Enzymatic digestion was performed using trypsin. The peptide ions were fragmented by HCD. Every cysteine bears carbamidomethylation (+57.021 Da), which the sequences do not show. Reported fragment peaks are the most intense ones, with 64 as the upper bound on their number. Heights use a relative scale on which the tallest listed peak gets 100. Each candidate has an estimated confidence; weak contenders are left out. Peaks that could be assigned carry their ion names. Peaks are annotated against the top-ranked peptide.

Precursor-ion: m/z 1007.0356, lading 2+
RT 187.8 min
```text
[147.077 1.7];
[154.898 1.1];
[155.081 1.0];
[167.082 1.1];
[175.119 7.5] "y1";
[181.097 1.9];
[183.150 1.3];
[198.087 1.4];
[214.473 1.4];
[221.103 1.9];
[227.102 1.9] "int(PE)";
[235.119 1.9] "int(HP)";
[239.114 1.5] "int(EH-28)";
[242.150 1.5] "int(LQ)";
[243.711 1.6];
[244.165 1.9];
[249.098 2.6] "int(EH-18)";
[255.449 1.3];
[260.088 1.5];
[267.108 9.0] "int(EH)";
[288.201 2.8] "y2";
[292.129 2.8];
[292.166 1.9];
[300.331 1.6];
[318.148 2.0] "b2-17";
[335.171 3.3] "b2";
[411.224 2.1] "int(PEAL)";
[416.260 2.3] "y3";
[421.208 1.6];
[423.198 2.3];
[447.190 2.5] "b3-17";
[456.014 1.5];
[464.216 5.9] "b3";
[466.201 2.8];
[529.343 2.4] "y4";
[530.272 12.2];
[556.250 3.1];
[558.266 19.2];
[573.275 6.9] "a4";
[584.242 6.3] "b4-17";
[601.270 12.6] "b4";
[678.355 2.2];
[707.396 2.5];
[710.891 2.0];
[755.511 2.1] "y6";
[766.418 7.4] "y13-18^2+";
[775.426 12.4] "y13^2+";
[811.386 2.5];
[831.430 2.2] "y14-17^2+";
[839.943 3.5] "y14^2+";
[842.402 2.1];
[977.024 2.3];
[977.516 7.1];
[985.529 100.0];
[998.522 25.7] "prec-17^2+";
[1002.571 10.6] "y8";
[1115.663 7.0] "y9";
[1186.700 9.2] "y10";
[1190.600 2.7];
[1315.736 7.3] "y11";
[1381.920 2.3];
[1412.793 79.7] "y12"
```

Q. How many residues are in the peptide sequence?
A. 16 residues in total.

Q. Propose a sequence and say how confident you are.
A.
1) [Carbamyl]-YKEHPEALSCLLLQLR (99%)

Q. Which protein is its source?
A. Integrator complex subunit 3 (INTS3, Q68E01), residues 834 to 849.

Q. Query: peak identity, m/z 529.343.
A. The identity of the m/z 529.343 peak is y4: the last 4 residues (LQLR), charge 1+.